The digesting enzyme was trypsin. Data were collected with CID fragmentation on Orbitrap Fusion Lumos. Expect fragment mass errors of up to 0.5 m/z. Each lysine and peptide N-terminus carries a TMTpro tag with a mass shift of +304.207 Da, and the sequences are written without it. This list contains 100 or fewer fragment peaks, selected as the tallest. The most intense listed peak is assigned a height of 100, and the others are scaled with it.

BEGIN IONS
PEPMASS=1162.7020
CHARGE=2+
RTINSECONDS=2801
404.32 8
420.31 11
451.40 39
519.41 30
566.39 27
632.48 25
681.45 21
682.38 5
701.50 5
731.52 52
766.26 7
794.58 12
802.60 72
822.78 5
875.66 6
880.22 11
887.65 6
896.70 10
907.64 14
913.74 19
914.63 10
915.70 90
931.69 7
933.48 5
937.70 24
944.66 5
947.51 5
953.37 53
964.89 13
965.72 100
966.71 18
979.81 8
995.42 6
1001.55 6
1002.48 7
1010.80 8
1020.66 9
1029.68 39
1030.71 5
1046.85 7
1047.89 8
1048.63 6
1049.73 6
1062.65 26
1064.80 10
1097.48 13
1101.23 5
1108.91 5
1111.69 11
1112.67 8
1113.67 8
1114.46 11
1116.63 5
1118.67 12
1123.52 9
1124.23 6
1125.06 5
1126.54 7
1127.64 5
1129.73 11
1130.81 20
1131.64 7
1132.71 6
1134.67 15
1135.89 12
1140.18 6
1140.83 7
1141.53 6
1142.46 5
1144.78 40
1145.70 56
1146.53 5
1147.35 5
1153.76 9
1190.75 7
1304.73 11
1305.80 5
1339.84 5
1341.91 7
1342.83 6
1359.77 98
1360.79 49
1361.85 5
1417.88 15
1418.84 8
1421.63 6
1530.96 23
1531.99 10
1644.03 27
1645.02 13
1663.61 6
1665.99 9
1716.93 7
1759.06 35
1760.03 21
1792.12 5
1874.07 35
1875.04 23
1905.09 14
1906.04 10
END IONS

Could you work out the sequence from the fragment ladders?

Converting the precursor at m/z 1162.7020 (2+) to neutral mass gives 2323.389 Da.

The y series goes from the C-terminus, and its starting value is water plus a proton (19.018):
y1 451.40: +432.38 = K(+304.21)
y2 566.39: +114.99 = D
y3 681.45: +115.06 = D
y4 794.58: +113.13 = L/I
y5 907.64: +113.06 = L/I
y6 1020.66: +113.02 = L/I
y7 1134.67: +114.01 = N
y9 1359.77: +225.10 = a gap that may be P + Q (this step gives no order)
y10 1792.12: +432.35 = K(+304.21)
y11 1905.09: +112.97 = L/I
End of the y ladder to MH+: 419.31 = D with the terminal +304.21

For the b series, read from the N-terminus and start from a proton (1.007):
b1 420.31: +419.30 = D with the terminal +304.21
b3 965.72: +545.41 = a gap that may be K(+304.21) + L/I (this step gives no order)
b4 1062.65: +96.93 = P
b5 1190.75: +128.10 = Q
b6 1304.73: +113.98 = N
b7 1417.88: +113.15 = L/I
b8 1530.96: +113.08 = L/I
b9 1644.03: +113.07 = L/I
b10 1759.06: +115.03 = D
b11 1874.07: +115.01 = D
Remainder from the last b ion to MH+ minus water: 432.32 = K(+304.21)

Sequence matched: DLKPQNLLIDDK (theoretical mass 2323.393 Da). These steps cannot tell L from I.

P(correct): 99%
Peak assignments: 965.72 [b3]; 1359.77 [y9]; 953.37 [y11^2]; 1360.79 [y9 isotope]; 451.40 [y1]; 1759.06 [b10]; 1874.07 [b11]; 1644.03 [b9]; 566.39 [y2]; 1062.65 [b4]; 937.70 [a3 or b11^2]; 1530.96 [b8]; 1875.04 [b11 isotope]; 1760.03 [b10 isotope]; 681.45 [y3]; 966.71 [b3 isotope]; 1417.88 [b7]; 1134.67 [y7]; 1905.09 [y11]; 907.64 [y5]; 1645.02 [b9 isotope]; 794.58 [y4]; 1304.73 [b6]; 420.31 [b1]; 880.22 [b10^2]; 1531.99 [b8 isotope]; 1906.04 [y11 isotope]; 896.70 [y10^2]; 1020.66 [y6]; 1153.76 [prec-H2O^2]; 1418.84 [b7 isotope]; 1190.75 [b5]; 1341.91 [y9-H2O]; 1305.80 [b6 isotope]; 947.51 [b3-H2O]; 1792.12 [y10]; 682.38 [y3 isotope]; 1116.63 [y7-H2O]